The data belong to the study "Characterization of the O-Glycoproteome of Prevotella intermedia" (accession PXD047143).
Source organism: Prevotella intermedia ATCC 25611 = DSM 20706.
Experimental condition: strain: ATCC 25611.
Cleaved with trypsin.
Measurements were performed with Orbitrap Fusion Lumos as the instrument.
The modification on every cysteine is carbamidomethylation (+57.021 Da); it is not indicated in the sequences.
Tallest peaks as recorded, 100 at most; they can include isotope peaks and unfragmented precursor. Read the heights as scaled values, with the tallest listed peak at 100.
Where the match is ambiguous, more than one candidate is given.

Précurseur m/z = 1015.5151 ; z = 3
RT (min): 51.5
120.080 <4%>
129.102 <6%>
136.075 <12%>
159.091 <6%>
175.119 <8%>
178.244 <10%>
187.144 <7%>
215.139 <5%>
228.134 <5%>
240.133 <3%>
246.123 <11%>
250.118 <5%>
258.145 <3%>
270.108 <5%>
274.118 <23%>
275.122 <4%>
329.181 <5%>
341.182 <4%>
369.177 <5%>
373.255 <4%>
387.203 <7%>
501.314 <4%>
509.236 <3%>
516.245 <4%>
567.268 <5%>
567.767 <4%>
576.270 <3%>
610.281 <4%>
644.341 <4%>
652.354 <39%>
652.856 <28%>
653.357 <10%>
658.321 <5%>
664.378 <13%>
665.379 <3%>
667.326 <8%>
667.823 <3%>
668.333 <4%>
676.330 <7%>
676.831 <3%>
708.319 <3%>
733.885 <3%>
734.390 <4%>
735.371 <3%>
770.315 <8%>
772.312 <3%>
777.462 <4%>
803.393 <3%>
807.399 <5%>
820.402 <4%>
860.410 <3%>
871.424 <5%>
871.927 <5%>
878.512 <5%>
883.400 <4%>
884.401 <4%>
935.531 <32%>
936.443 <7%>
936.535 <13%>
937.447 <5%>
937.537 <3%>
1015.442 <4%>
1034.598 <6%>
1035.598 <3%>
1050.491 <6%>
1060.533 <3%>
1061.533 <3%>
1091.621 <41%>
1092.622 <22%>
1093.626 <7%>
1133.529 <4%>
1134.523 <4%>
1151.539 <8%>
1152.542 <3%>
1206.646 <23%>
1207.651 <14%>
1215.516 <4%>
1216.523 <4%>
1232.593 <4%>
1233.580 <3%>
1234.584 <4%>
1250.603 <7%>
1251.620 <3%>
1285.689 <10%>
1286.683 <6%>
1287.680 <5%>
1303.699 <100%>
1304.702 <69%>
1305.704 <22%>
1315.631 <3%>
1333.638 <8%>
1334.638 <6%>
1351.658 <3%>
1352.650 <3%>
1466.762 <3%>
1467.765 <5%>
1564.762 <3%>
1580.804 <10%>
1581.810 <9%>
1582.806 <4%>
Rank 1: SWLEKYENTVTINYPNGVGTIYQVVR with an M+1 precursor
Conf.: 90%
Next best: none
Molecular formula: C139H211N35O42
Theoretical neutral mass: 3042.5451 Da
Intensity explained: 47%
Order not shown by the fragments: S1-W2, I12-Y14, P15-N16
Ion assignments:
y1	175.119
y3	373.255
y4	501.314
y5	664.378
y6	777.462
y7	878.512
y8	935.531
y9	1034.598
y10	1091.621
b2	274.118
b3	387.203
b4	516.245
b5	644.341
b6	807.399
b7	936.443
b8	1050.491
b9	1151.539
b9 2+	576.270
b10	1250.603
b11	1351.658
b11 2+	676.330
b14 2+	871.424
y12-NH3	1285.689
b9-H2O	1133.529
b9-H2O 2+	567.268
b10-H2O	1232.593
b10-NH3	1233.580
b11-H2O	1333.638
b11-H2O 2+	667.326
a2	246.123
internal-TI-CO	187.144
internal-TI	215.139
internal-IN	228.134
internal-EK-H2O	240.133
internal-EK	258.145
internal-TIN	329.181
immonium Y	136.075
immonium W	159.091
b2 isotope	275.122
b9-H2O 2+ isotope	567.767
y5 isotope	665.379
b11-H2O 2+ isotope	667.823
b11 2+ isotope	676.831
b14 2+ isotope	871.927
y8 isotope	936.535
b7 isotope	937.447
y8 2nd isotope	937.537
y9 isotope	1035.598
y10 isotope	1092.622
y10 2nd isotope	1093.626
b9-H2O isotope	1134.523
b9 isotope	1152.542
b10-NH3 isotope	1234.584
y12-NH3 isotope	1286.683
y12-NH3 2nd isotope	1287.680
b11-H2O isotope	1334.638
b11 isotope	1352.650